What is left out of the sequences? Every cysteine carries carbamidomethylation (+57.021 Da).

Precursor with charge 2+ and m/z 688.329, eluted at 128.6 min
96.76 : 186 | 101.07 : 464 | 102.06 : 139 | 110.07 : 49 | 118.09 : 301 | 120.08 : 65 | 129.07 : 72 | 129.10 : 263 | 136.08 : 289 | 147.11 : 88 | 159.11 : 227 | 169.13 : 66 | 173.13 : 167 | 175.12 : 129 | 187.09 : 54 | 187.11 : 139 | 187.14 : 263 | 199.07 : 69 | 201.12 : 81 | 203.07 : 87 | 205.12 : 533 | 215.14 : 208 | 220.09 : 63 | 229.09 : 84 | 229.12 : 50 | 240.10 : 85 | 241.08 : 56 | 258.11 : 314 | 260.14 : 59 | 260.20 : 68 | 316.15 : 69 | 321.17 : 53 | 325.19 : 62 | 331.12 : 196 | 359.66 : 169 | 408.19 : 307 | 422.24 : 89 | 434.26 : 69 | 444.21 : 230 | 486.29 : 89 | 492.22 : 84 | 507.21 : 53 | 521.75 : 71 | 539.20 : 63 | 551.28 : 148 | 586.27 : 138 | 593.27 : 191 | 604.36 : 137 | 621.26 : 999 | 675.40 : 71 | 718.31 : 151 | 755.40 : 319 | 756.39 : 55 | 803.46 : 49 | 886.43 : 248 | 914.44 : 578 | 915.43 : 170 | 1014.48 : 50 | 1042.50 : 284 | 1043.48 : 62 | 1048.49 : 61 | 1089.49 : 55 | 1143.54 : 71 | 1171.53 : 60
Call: RDGYEPPVQESV
Confidence: very strong, 99%
Next best: none in contention
Modified residues: none
Molecular formula: C59H90N16O22
Intensity explained: 61%
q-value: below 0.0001
Source protein: Small ribosomal subunit protein eS1 (TRIADDRAFT_36460, B3S6Y0)
Residues: 247-258
Residues the ladder does not order: R1-Y4
Assignments:
96.76 : 186 ? | 101.07 : 464 imm Q | 102.06 : 139 imm E | 110.07 : 49 ? | 118.09 : 301 y1 | 120.08 : 65 ? | 129.07 : 72 ? | 129.10 : 263 ? | 136.08 : 289 imm Y | 147.11 : 88 ? | 159.11 : 227 ? | 169.13 : 66 ? | 173.13 : 167 ? | 175.12 : 129 ? | 187.09 : 54 ? | 187.11 : 139 y2-H2O | 187.14 : 263 ? | 199.07 : 69 ? | 201.12 : 81 ? | 203.07 : 87 ? | 205.12 : 533 y2 | 215.14 : 208 ? | 220.09 : 63 ? | 229.09 : 84 ? | 229.12 : 50 ? | 240.10 : 85 internal QE-H2O | 241.08 : 56 ? | 258.11 : 314 internal QE | 260.14 : 59 ? | 260.20 : 68 ? | 316.15 : 69 y3-H2O | 321.17 : 53 ? | 325.19 : 62 internal PVQ | 331.12 : 196 ? | 359.66 : 169 b6²⁺ | 408.19 : 307 b7²⁺ | 422.24 : 89 internal PPVQ | 434.26 : 69 ? | 444.21 : 230 y4-H2O | 486.29 : 89 ? | 492.22 : 84 b4 | 507.21 : 53 ? | 521.75 : 71 b9²⁺ | 539.20 : 63 ? | 551.28 : 148 internal PPVQE | 586.27 : 138 b10²⁺ | 593.27 : 191 a5 | 604.36 : 137 ? | 621.26 : 999 b5 | 675.40 : 71 ? | 718.31 : 151 b6 | 755.40 : 319 y7 | 756.39 : 55 ? | 803.46 : 49 ? | 886.43 : 248 ? | 914.44 : 578 b8 | 915.43 : 170 ? | 1014.48 : 50 ? | 1042.50 : 284 b9 | 1043.48 : 62 ? | 1048.49 : 61 ? | 1089.49 : 55 ? | 1143.54 : 71 a10 | 1171.53 : 60 b10

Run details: In terms of species, the sample is from Trichoplax sp. H2. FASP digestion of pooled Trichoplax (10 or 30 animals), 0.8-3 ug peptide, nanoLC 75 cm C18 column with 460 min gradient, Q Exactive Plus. Sample conditions: material: whole animals. The sample was digested using trypsin. Ion dissociation was performed by HCD.